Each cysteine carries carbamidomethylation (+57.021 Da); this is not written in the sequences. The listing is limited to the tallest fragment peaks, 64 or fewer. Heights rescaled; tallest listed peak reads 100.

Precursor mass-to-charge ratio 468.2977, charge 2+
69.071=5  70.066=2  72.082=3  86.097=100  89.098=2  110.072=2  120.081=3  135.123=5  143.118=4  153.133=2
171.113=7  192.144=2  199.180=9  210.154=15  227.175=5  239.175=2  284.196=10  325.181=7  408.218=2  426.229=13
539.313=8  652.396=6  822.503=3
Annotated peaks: 153.133 [y1 +K(+6)] | 210.154 [y2 +G] | 325.181 [y3 +D] | 426.229 [y4 +T] | 539.313 [y5 +I] | 652.396 [y6 +L] | 822.503 [y8 +GI] | 171.113 [b2 +IG] | 284.196 [b3 +I] | 135.123 [y1-18] | 192.144 [y2-18] | 408.218 [y4-18] | 143.118 [a2] | 199.180 [internal-IL-28] | 227.175 [internal-IL] | 86.097 [imm(L/I)]
Possible peptides:
  IGILITDGK(+6) [near certain]
Intensity explained: 92%
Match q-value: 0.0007
Protein match: Collagen alpha-1(XIV) chain (COL14A1, Q05707)
Residues: 262-270
Organism: Homo sapiens

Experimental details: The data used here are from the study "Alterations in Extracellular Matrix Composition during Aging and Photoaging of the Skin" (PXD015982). The sample was prepared from Homo sapiens. Cryo-milled skin was extracted step-wise into a cellular fraction (NaCl/CHAPS), a soluble ECM fraction (chaotrope) and an insoluble ECM fraction (CNBr digest). Each fraction was digested by FASP with trypsin and analysed by nanoLC C18 120-min gradient on an LTQ Orbitrap Velos with top-20 CID. Recorded for this sample: material: skin, inner arm (sun-protected); extract: cellular fraction (NaCl/CHAPS). Proteolysis: trypsin. Source instrument: LTQ Orbitrap Velos.